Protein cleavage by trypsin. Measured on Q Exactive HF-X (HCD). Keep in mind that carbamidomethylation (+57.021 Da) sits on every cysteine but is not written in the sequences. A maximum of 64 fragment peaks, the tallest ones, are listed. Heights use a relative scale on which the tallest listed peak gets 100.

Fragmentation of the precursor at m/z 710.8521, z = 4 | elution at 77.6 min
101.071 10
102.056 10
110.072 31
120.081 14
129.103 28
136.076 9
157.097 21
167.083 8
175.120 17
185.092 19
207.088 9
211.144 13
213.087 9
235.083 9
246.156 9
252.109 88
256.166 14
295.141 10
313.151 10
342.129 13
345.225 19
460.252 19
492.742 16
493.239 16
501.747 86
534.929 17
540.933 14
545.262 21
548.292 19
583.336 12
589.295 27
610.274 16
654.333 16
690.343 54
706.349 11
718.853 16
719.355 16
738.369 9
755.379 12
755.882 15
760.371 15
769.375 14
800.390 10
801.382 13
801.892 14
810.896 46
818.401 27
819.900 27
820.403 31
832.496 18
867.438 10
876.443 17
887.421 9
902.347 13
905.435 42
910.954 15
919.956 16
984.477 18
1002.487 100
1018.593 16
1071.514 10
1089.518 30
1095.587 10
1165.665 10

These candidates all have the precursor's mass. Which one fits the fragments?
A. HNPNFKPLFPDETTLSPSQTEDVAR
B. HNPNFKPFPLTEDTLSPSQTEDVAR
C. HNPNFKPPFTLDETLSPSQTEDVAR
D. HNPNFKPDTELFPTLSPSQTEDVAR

The answer is A. Matched b and y ions per candidate: 22 for A, 19 for B, 19 for C and 19 for D.

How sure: secure, 99%
Marked peaks: 101.07 immonium Q | 102.06 immonium E | 110.07 immonium H | 120.08 immonium F | 157.10 internal SP-CO | 167.08 internal SP-H2O | 175.12 y1 | 185.09 internal SP | 211.14 internal PL | 213.09 internal PD | 235.08 b2-NH3 | 246.16 y2 | 252.11 b2 | 295.14 internal PSQ-H2O | 313.15 internal PSQ | 342.13 internal PDE | 345.23 y3 | 460.25 y4 | 492.74 y9-H2O^2 | 493.24 y9-NH3^2 | 501.75 y9^2 | 545.26 y10^2 | 548.29 b9^2 | 589.30 y5 | 610.27 b5 | 654.33 b11^2 | 690.34 y6 | 706.35 precursor-H2O^4 | 718.85 b12^2 | 719.36 b12^2+i | 738.37 b6 | 760.37 b13-H2O^2 | 769.38 b13^2 | 800.39 y7-H2O | 801.38 y7-NH3 | 810.90 b14-H2O^2 | 818.40 y7 | 819.90 b14^2 | 820.40 b14^2+i | 867.44 b15-H2O^2 | 876.44 b15^2 | 887.42 y8-H2O | 905.44 y8 | 910.95 b16-H2O^2 | 919.96 b16^2 | 984.48 y9-H2O | 1002.49 y9 | 1071.51 y10-H2O | 1089.52 y10